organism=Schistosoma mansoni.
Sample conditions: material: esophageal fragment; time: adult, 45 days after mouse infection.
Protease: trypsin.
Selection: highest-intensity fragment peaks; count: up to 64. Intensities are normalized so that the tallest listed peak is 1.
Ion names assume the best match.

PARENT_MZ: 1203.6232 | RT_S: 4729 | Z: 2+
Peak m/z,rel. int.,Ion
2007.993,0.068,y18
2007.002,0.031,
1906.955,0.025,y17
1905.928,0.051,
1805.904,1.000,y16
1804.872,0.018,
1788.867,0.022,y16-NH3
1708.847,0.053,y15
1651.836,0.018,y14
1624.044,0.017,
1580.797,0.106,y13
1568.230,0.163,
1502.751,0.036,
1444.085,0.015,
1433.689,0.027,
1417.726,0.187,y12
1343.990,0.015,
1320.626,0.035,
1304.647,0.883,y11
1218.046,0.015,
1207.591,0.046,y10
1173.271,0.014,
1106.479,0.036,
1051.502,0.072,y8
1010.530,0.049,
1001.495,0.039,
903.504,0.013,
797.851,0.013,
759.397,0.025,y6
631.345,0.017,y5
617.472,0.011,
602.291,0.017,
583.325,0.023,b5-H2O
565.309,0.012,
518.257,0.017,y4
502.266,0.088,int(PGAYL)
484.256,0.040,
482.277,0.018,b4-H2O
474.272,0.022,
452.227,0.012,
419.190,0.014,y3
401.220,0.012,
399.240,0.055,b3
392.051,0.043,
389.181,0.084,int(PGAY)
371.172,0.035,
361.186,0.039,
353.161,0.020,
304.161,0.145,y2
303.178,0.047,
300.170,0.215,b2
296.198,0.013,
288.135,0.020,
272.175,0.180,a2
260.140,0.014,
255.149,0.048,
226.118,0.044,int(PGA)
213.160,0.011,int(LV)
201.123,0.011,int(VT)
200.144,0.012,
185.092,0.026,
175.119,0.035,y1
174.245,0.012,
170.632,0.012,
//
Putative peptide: WLVTTPGAYLPGVYEQIVDER - near certain, 99%
PTMs: none
Formula: C112H168N26O33
Error: +2.1 ppm
Matched intensity: 77%
Bonds covered: 17 of 20
Neutral mass: 2405.232 Da